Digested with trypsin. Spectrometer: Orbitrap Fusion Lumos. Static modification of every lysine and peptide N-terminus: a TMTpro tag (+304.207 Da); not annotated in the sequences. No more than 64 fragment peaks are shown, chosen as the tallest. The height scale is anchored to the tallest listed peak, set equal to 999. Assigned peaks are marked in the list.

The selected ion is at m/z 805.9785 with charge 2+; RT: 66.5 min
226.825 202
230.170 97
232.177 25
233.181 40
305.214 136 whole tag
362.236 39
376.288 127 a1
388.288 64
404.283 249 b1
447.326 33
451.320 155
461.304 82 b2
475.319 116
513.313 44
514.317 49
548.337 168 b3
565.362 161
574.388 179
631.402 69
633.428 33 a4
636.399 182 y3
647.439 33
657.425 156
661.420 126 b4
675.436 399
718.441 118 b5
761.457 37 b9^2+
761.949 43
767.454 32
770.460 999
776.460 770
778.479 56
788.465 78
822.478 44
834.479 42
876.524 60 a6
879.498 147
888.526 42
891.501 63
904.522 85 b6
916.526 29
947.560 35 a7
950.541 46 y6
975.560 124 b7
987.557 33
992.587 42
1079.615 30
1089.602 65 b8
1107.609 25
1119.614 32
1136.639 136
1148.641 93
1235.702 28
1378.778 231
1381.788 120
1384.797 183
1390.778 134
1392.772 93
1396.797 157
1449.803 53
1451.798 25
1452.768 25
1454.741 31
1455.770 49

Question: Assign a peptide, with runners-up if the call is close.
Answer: VGSLGWANKA
Estimated confidence: 0.99

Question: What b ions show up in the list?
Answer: b1, b2, b3, b4, b5, b6, b7, b8 and b9.

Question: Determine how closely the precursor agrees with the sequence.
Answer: By calculation the m/z is 805.9791, which means an error of -0.8 ppm.

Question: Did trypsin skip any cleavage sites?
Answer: Cleavage was missed after K9, for a total of 1.

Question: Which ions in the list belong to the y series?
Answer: y3 and y6.